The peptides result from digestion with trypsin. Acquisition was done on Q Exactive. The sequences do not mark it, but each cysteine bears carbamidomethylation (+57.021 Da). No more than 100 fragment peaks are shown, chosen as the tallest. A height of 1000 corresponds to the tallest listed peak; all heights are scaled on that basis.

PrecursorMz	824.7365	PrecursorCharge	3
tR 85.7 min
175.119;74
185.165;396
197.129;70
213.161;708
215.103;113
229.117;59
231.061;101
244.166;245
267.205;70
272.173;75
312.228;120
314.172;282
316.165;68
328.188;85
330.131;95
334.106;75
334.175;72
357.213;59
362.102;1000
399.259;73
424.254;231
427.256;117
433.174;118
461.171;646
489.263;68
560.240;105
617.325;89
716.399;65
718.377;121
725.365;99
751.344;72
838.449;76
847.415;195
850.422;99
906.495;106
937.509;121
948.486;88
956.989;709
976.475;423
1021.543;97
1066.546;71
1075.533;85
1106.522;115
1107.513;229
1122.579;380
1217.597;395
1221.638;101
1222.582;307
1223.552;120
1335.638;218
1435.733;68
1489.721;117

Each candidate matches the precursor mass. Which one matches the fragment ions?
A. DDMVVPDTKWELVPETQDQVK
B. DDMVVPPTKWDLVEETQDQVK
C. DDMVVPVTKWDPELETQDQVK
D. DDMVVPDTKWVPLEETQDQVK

Result: B, DDMVVPPTKWDLVEETQDQVK. Matched ions (b and y): 9 for A, 12 for B, 9 for C and 10 for D.

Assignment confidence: 99%
Ion assignments:
185.165 → internal LV-CO
197.129 → internal VP
213.161 → internal LV
229.117 → internal DL
231.061 → b2
328.188 → internal DLV
334.106 → a3
357.213 → y3-NH3
362.102 → b3
424.254 → internal PPTK
433.174 → a4
461.171 → b4
489.263 → y4
560.240 → b5
617.325 → y5
718.377 → y6
725.365 → internal PPTKWD
847.415 → y7
948.486 → y16-NH3(2+)
956.989 → y16(2+)
976.475 → y8
1075.533 → y9
1489.721 → y12